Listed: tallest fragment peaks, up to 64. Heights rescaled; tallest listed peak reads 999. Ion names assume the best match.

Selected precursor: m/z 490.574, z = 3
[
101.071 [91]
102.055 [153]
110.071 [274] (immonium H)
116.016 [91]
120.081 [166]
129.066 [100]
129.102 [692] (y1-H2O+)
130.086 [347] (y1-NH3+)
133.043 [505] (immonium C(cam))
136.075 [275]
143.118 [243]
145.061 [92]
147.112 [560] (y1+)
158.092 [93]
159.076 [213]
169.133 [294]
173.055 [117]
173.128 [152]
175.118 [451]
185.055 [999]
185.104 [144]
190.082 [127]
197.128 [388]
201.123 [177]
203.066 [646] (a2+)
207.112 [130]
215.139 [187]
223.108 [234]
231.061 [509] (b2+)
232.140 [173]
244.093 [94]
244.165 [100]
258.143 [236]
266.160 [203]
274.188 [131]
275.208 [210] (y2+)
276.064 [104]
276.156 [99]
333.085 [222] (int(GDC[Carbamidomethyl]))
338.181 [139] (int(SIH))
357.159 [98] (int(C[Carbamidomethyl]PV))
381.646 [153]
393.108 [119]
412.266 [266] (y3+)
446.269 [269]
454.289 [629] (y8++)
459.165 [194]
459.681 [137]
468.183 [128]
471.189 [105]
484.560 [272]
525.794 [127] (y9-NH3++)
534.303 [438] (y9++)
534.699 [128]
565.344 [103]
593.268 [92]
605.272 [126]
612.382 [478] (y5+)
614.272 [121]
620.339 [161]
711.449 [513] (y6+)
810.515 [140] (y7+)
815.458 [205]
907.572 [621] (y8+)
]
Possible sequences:
1. DDGDC[Carbamidomethyl]PVVSIHKK (confidence 99%)
PTMs: carbamidomethylation on C5 | Formula: C61H100N18O22S | Calculated mass: 1468.6980 Da | Intensity explained: 47% | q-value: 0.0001 | Neutral mass: 1468.700 Da

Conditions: organism=Marchantia polymorpha. Digested with trypsin. Acquired on Q Exactive Plus with HCD.